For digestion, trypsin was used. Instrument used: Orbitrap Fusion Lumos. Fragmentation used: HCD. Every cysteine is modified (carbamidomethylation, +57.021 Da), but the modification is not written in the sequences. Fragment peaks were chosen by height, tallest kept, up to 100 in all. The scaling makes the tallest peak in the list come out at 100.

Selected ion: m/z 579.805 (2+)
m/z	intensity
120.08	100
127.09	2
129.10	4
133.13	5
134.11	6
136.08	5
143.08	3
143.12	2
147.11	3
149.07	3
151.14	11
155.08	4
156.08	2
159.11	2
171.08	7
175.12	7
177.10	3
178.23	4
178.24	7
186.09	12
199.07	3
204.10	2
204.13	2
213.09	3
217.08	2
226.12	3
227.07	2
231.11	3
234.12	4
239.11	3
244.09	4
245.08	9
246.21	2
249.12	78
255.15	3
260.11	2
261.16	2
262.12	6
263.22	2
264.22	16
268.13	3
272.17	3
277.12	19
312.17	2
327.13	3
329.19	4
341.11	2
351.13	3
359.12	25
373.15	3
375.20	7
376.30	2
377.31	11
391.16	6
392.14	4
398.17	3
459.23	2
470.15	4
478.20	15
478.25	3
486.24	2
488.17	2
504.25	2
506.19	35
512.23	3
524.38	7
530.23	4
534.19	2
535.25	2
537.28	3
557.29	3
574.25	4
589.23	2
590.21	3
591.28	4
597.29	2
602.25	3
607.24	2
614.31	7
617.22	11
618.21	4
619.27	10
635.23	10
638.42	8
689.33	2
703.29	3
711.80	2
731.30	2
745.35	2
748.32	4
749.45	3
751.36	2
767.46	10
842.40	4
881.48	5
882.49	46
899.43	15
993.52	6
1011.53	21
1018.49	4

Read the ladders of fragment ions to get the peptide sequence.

The precursor appears at m/z 579.805 with charge 2+; its neutral mass is 1157.595 Da.

y series from the C-terminal end, starting value H2O + H+ (19.018):
y1 151.14: +132.12 = K(+4.03)
y2 264.22: +113.08 = L/I
y3 377.31: +113.09 = L/I
y4 524.38: +147.07 = F
y5 638.42: +114.04 = N
y6 767.46: +129.04 = E
y7 882.49: +115.03 = D
y8 1011.53: +129.04 = E
What is left from the last y ion to MH+: 147.07 = F

b ladder, starting at 1.007 for a proton, read from the N-terminus:
b2 277.12: +276.11 = maybe E + F; order not shown
b3 392.14: +115.02 = D
b5 635.23: +243.09 = maybe D + Q, or E + N, or G + W; order not shown

FEDENFILK(+4.03) matches; calculated mass 1157.591 Da. Note that the steps do not separate L from I.

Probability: 99%
Ion assignments:
  120.08 immonium F
  133.13 y1-H2O
  134.11 y1-NH3
  151.14 y1
  217.08 internal ED-CO
  227.07 internal ED-H2O
  234.12 internal NF-CO
  244.09 internal EN
  245.08 internal ED
  246.21 y2-H2O
  249.12 a2
  261.16 internal FI
  262.12 internal NF
  264.22 y2
  277.12 b2
  341.11 internal DEN-H2O
  359.12 internal DEN
  373.15 internal ENF-H2O
  375.20 internal NFI
  377.31 y3
  391.16 internal ENF
  392.14 b3
  504.25 internal ENFI
  506.19 internal DENF
  524.38 y4
  607.24 a5
  617.22 b5-H2O
  618.21 b5-NH3
  635.23 b5
  638.42 y5
  749.45 y6-H2O
  767.46 y6
  882.49 y7
  993.52 y8-H2O
  1011.53 y8